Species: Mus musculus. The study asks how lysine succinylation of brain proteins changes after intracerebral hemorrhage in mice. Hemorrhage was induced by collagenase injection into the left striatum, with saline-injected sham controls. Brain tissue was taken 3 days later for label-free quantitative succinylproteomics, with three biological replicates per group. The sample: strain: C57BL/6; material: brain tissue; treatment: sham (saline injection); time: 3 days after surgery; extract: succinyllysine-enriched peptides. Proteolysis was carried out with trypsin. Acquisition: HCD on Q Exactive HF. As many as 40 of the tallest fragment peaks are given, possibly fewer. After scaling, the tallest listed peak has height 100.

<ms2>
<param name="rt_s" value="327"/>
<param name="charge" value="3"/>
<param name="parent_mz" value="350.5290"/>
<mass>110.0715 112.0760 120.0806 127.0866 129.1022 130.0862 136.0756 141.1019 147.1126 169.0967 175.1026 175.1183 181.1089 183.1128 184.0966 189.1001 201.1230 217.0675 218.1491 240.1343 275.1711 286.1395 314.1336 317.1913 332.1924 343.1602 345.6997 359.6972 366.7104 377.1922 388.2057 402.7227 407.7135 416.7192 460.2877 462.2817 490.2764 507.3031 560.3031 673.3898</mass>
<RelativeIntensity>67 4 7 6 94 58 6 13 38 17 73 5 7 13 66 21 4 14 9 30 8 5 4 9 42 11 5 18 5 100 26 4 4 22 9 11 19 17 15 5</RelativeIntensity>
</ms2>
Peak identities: 377.19 (b3), 129.10 (y1-18), 130.09 (y1-17), 332.19 (y3), 147.11 (y1), 490.28 (b4), 359.70 (b5^2), 560.30 (y4), 673.39 (y5)
Best hit: KM(ox)TLK(succ)ANK [medium, 70%] / anything else [very low, 30%]